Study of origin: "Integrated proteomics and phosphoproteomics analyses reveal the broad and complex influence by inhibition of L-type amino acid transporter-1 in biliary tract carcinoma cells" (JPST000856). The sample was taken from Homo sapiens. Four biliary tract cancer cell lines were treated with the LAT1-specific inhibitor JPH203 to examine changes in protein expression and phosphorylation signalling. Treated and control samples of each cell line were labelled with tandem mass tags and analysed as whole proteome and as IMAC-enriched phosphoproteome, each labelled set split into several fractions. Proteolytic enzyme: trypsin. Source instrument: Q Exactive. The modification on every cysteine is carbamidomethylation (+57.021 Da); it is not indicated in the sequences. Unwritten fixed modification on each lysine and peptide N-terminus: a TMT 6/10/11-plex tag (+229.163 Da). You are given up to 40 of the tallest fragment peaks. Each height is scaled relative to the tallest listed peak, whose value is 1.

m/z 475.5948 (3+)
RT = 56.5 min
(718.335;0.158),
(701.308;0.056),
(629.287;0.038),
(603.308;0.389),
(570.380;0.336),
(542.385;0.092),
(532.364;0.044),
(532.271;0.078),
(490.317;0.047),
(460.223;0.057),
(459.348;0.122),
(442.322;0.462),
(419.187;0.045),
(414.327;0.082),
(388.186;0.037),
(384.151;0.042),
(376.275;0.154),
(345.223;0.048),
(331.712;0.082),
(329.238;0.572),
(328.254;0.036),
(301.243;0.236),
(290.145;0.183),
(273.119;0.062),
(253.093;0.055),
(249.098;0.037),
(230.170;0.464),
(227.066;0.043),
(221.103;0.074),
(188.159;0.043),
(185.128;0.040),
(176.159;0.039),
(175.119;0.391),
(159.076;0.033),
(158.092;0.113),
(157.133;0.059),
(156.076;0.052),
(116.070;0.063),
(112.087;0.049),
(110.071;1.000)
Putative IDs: {"VIQHN[Deamidated]ALEDR": 0.99}
PTMs: deamidation on N5
Monoisotopic mass: 1423.7622 Da
Precursor mass error: +0.2 ppm
Bond coverage: 9 of 9
Protein's organism: Homo sapiens
Fragment assignments: y1 (175.119), y2 (290.145), y3 (419.187), y4 (532.271), y5 (603.308), y6 (718.335), b1 (329.238), b2 (442.322), b3 (570.380), y1-NH3 (158.092), y2-NH3 (273.119), y6-NH3 (701.308), a1 (301.243), a2 (414.327), a3 (542.385), AL-CO internal (157.133), AL internal (185.128), HN[Deamidated] internal (253.093), imm H (110.071), imm R-NH3 (112.087), whole tag (230.170)